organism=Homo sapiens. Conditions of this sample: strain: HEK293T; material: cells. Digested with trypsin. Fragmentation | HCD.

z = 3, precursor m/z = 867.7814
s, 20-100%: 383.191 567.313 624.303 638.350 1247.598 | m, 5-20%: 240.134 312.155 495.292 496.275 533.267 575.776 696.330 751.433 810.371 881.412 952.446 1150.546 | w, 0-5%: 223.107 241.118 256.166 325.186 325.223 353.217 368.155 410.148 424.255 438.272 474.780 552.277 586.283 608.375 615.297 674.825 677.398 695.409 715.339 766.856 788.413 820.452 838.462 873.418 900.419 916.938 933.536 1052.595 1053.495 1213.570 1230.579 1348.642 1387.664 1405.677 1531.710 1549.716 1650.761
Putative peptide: [Acetyl]-TPAALAALSLTGSGTPPTAANYPSSSR
P(correct): 99%
Could also be: nothing close
Error: +5.4 ppm; Explained intensity: 95%; From protein: Serine/arginine repetitive matrix protein 2 (SRRM2, Q9UQ35); Position in protein: 2302-2328; Protein's organism: Homo sapiens
Fragment annotation: 624.303 y12^2 | 1247.598 y12 | 638.350 b7 | 383.191 b4 | 567.313 b6 | 533.267 y5 | 1150.546 y11 | 496.275 b5 | 240.134 int(PAA) | 751.433 b8 | 312.155 b3 | 881.412 y8 | 575.776 y11^2 | 495.292 int(PAALAA) | 952.446 y9 | 696.330 y6 | 810.371 y7 | 424.255 int(PAALA) | 820.452 b9-18 | 1405.677 y14 | 353.217 int(PAAL) | 615.297 y12-18^2 | 1549.716 y16 | 933.536 b10-18 | 223.107 b2-18 | 241.118 b2 | 1053.495 y10 | 1230.579 y12-17 | 838.462 b9 | 873.418 y18-18^2 | 1052.595 b11 | 1348.642 y13 | 1650.761 y17 | 1387.664 y14-18 | 552.277 int(PPTAAN) | 256.166 int(AAL) | 766.856 y16-17^2 | 674.825 y13^2 | 916.938 y19-18^2 | 1531.710 y16-18